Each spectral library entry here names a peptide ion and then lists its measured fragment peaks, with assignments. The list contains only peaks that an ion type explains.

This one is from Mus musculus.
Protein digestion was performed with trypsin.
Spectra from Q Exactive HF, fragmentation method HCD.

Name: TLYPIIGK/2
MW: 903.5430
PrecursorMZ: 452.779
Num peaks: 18
129.102 22 y1-H2O
130.086 16 y1-NH3
136.076 32 imm(Y)
147.113 27 y1
183.149 6 int(PI-CO)
187.144 100 a2
197.129 6 b2-H2O
204.136 8 y2
211.145 15 int(PI)
215.139 35 b2
261.124 5 int(YP)
264.181 4 y5²⁺
317.219 19 y3
324.228 6 int(PII)
374.207 9 int(LYP)
487.293 5 int(LYPI)
527.355 29 y5
690.418 29 y6
Reliability: very high, 99%

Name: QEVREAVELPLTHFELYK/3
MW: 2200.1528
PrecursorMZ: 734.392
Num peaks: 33
101.072 13 a1
102.055 18 imm(E)
110.072 44 imm(H)
120.081 30 imm(F)
129.102 49 y1-H2O
130.086 29 y1-NH3
136.076 44 imm(Y)
147.113 57 y1
183.149 25 int(LP-CO)
211.145 12 int(LP)
310.177 14 y2
418.721 14 y6²⁺
462.231 41 b8-H2O²⁺
469.244 11 y7²⁺
471.235 28 b8²⁺
565.309 17 y9-H2O²⁺
574.310 65 y9²⁺
630.857 16 y10²⁺
696.342 14 b6-NH3
699.369 18 y5
713.365 14 b6
728.722 17 p-NH3³⁺
795.410 12 b7-NH3
812.424 21 b7
836.438 22 y6
881.450 14 b15-NH3²⁺
889.955 23 b15²⁺
937.477 41 y7
941.467 100 b8
946.498 15 b16²⁺
1050.574 13 y8
1054.551 61 b9
1147.614 59 y9
Reliability: very high, 99%

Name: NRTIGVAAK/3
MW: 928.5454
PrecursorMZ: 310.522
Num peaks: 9
129.103 100 y1-H2O
130.087 33 y1-NH3
147.113 93 y1
218.151 69 y2
228.134 33 int(GVA)
289.187 75 y3
372.199 83 b3
445.275 33 y5
542.307 75 b5
Reliability: very high, 99%